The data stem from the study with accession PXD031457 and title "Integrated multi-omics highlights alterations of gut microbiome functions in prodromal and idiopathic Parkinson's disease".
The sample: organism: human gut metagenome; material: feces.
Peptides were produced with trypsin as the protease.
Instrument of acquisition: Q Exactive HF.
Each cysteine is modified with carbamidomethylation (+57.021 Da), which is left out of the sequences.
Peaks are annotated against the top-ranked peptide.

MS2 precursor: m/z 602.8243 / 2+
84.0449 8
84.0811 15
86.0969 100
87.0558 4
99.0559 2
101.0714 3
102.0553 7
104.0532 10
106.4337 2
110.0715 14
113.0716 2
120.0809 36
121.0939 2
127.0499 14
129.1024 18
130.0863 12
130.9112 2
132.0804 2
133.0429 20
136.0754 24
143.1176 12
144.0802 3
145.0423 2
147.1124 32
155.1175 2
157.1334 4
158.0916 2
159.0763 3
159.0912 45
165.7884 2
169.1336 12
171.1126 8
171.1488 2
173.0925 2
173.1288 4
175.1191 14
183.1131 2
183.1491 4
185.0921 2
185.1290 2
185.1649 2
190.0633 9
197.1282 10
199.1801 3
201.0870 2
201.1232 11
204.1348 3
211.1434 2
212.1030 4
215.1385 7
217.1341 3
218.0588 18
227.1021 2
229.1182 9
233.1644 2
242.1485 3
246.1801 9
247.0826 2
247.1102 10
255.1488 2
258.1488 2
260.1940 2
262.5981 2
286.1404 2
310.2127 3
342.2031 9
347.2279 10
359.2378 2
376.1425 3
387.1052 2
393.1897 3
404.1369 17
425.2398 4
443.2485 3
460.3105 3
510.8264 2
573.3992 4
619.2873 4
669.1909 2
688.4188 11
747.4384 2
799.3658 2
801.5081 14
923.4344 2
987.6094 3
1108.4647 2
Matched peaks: y1 = 147.1124; y2 = 260.1940; y4 = 460.3105; y5 = 573.3992; y6 = 688.4188; y7 = 801.5081; b2 = 218.0588; b3 = 404.1369; y1-H2O = 129.1024; y1-NH3 = 130.0863; a1 = 133.0429; a2 = 190.0633; a3 = 376.1425; int(VT-CO) = 173.1288; int(VT-H2O) = 183.1131; int(TL-H2O) = 197.1282; int(VT) = 201.1232; int(TL) = 215.1385; int(LD) = 229.1182; int(LDL) = 342.2031; immonium K-NH3 = 84.0811; immonium L/I = 86.0969; immonium W = 159.0912
First choice: CGWLDLVTLK (very strong, 99%)
Modifications: only the fixed ones
Chemical formula: C55H89N13O15S
Precursor mass error: +1.5 ppm
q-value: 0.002